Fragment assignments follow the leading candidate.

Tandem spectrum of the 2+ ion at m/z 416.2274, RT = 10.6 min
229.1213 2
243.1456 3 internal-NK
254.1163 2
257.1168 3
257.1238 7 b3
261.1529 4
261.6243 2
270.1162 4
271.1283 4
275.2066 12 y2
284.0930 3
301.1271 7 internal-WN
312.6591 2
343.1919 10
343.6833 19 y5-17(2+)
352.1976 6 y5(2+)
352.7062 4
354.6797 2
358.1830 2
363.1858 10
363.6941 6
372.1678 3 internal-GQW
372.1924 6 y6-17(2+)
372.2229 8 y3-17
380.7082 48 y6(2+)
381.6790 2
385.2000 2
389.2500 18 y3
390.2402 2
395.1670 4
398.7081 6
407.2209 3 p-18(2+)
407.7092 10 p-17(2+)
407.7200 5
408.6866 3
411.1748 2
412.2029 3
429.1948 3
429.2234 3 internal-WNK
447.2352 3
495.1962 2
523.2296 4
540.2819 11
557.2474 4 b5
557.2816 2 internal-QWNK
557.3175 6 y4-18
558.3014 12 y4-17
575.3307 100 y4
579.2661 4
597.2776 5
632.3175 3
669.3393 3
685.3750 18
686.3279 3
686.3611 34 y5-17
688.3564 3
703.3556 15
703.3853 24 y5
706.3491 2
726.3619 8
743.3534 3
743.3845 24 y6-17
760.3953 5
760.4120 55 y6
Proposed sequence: AGQWNKK [99%]
Elemental formula: C37H58N12O10; Precursor mass error: +0.4 ppm; Explained intensity: 69%; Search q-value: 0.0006; From protein: Glyoxylate reductase (NEF87_002044, A0ABY6HQJ2); Location: 129-135; Organism: Candidatus Lokiarchaeum; Precursor neutral mass: 830.440 Da; Stretches of unproven order: none

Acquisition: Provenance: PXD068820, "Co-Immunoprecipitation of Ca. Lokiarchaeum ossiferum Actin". Taxonomy: Candidatus Lokiarchaeum ossiferum. Recorded for this sample: material: formaldehyde-crosslinked cell lysate; treatment: anti-Lokiactin antibody pull-down; extract: immunoprecipitation, on-bead digest. Proteolysis was carried out with trypsin. The data come from timsTOF HT.